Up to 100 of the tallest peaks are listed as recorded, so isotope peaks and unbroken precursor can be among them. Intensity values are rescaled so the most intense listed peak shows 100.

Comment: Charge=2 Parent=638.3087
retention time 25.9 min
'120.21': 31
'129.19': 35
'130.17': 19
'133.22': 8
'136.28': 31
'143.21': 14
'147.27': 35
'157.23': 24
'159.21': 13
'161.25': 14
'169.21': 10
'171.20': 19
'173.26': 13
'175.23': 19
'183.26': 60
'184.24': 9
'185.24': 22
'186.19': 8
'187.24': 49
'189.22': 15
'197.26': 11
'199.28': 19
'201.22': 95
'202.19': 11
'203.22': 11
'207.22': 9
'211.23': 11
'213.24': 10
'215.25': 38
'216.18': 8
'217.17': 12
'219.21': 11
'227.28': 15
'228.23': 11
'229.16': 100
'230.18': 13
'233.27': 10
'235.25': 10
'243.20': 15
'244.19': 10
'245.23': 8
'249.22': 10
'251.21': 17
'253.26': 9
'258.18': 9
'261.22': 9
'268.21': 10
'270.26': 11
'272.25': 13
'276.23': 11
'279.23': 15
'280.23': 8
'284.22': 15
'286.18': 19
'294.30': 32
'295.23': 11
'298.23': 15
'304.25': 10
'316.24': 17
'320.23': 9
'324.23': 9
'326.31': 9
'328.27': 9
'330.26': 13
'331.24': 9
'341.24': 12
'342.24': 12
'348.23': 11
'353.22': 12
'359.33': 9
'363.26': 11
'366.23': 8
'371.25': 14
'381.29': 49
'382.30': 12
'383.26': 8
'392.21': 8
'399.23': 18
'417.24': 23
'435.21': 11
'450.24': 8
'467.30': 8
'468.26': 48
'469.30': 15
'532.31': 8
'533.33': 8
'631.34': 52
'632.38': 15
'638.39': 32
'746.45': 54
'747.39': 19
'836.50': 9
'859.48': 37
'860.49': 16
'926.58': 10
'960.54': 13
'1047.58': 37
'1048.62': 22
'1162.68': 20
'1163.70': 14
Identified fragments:
120.21  imm F
129.19  y1-H2O+
136.28  imm Y
147.27  y1+
201.22  a2+
211.23  b2-H2O+
229.16  b2+
276.23  y2-H2O+
294.30  y2+
298.23  b3-H2O+
316.24  b3+
363.26  y3-H2O+
381.29  y3+
382.30  y3+ iso1
399.23  b4-H2O+
417.24  b4+
450.24  y4-H2O+
468.26  y4+
469.30  y4+ iso1
631.34  y5+
632.38  y5+ iso1
746.45  y6+
747.39  y6+ iso1
859.48  y7+
860.49  y7+ iso1
960.54  y8+
1047.58  y9+
1048.62  y9+ iso1
1162.68  y10+
1163.70  y10+ iso1
Likeliest peptide: LDSTLDYSSFK, very high
PTMs: none
Chemical formula: C57H86N12O21
Calculated mass: 1274.6030 Da
Mass error: -0.2 ppm
Bonds covered: 10 of 10
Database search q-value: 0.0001
Protein's organism: Apis mellifera
Precursor neutral mass: 1274.603 Da
Order taken from the database: none

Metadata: The sample was prepared from Apis mellifera. Sample details: material: hemocytes; extract: cell-surface tryptic shaving peptides. Digestion was done with trypsin. Acquisition: HCD on Orbitrap Exploris 240. MS2 resolution: low (0.5 m/z tolerance).